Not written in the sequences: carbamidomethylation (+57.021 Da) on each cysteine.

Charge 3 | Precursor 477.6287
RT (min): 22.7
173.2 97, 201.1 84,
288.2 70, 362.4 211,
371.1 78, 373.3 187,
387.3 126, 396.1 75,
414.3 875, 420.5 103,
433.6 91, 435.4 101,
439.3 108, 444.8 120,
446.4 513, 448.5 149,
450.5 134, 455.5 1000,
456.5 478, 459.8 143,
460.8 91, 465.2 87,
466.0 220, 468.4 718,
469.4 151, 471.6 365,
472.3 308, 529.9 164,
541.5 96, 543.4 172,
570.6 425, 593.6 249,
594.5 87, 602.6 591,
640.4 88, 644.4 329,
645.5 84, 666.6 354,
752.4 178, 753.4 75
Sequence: VKKGQVM(ox)TAVVVR (firm)
Modifications: oxidation on M7 | Calculated monoisotopic mass: 1429.8439 Da | Mass error: +14.2 ppm | Share of listed intensity explained: 29% | Bonds covered: 8 of 12 | Stretches of unproven order: K3-Q5, V11-R13
Peak labels: 373.3 (y3) | 472.3 (y4) | 543.4 (y5) | 644.4 (y6) | 602.6 (y11++) | 666.6 (y12++) | 541.5 (b5) | 640.4 (b6) | 570.6 (b11-H2O++) | 444.8 (b8++ or y12+++) | 645.5 (y6 isotope)

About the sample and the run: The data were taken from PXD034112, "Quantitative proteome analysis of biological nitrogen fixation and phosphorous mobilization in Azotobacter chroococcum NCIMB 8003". Sample details: organism: Azotobacter chroococcum; strain: NCIMB 8003; material: cells. The peptides come from proteins digested with trypsin. Recorded with CID fragmentation (instrument: Orbitrap Fusion). The fragment scans are low resolution (about ±0.5 m/z).